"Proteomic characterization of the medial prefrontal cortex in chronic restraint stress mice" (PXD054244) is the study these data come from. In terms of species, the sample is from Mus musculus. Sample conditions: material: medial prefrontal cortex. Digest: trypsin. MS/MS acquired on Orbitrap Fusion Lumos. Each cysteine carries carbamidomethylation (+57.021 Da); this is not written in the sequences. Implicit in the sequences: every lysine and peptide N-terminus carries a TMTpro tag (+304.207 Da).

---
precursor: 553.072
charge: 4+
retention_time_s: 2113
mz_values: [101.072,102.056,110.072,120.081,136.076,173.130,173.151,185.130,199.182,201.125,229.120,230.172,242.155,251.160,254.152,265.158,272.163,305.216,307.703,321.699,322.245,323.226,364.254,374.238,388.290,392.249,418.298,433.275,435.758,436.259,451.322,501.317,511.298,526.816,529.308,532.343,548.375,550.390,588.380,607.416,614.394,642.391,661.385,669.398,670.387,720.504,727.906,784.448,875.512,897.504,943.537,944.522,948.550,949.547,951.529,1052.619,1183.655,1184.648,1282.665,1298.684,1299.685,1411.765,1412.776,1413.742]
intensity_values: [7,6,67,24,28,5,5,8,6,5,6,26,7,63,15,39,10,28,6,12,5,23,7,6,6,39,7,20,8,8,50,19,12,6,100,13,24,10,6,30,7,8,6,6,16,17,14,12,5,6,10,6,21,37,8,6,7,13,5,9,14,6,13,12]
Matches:
1) SHILDSSIFSNRPK: 99%
Formula: C86[13C]14H163N23[15N]4O28
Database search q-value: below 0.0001
Measured neutral mass: 2208.259 Da
Order not fixed by the main ion series: S6-I8, F9-R12
Assignments: 529.308 b2; 110.072 H immonium; 451.322 y1; 392.249 b1; 265.158 b2^2; 305.216 intact tag; 548.375 y2; 120.081 F immonium; 501.317 a2; 670.387 y9^2; 727.906 y10^2; 321.699 b3^2; 511.298 b2-H2O; 784.448 y11^2; 436.259 b5^2 isotope; 435.758 b5^2; 642.391 b3; 364.254 a1; 614.394 a3; 661.385 y9-H2O^2; 229.120 internal LD; 526.816 y6^2; 1052.619 y6; 173.130 internal SI-CO; 201.125 internal SI